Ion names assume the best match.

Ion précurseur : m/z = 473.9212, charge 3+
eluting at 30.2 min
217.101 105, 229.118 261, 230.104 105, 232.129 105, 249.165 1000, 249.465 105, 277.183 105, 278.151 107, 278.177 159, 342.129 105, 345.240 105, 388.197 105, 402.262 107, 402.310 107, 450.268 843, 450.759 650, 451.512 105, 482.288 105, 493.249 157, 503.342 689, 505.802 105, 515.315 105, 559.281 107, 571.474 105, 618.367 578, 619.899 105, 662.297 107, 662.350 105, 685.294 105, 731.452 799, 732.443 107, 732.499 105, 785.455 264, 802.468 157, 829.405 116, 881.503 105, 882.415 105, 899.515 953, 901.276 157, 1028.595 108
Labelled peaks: 503.34 y4 | 618.37 y5 +D | 731.45 y6 +L | 802.47 y7 +A | 899.52 y8 +P | 450.27 y8++ | 1028.60 y9 +E | 785.46 y7-NH3 | 881.50 y8-H2O | 505.80 y9-H2O++ | 249.17 a2 | 229.12 int LD | 342.13 int DEP | 732.44 y6 M+1
Interpretation: YLDEPALDTVKR, probability 99%
Formula: C63H102N16O21
Monoisotopic mass: 1418.7405 Da
Bond coverage: 6 of 11
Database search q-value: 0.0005
Protein match: Guanosine nucleotide diphosphate dissociation inhibitor (COLO4_14406, A0A1R3JSE2)
Protein positions: 204-215
Species: Corchorus olitorius
Observed mass: 1418.742 Da

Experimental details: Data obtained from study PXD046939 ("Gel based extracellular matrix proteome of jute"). Species of origin: Corchorus olitorius. Digestion of the proteins employed trypsin. Instrument of acquisition: TripleTOF 6600.